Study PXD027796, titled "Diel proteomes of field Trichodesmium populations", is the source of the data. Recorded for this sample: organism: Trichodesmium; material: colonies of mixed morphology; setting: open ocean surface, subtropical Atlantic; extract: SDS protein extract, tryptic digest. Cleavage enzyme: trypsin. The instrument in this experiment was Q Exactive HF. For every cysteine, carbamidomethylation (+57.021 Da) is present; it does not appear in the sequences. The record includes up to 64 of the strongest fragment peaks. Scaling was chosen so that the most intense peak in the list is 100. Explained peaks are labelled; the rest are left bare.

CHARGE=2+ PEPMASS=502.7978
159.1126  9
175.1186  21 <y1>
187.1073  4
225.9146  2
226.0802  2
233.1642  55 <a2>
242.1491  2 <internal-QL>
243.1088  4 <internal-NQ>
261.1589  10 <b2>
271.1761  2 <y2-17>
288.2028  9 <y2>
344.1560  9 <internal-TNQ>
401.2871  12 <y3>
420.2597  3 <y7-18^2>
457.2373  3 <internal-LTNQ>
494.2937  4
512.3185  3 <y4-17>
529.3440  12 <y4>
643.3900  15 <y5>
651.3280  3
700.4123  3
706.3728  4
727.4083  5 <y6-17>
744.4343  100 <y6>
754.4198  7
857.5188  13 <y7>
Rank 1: FLTNQLLR (confidence 0.99)
Molecular formula: C46H77N13O12
Monoisotopic mass: 1003.5815 Da
Precursor mass error: -0.4 ppm
Observed mass: 1003.581 Da
Residues whose order the peaks leave open: none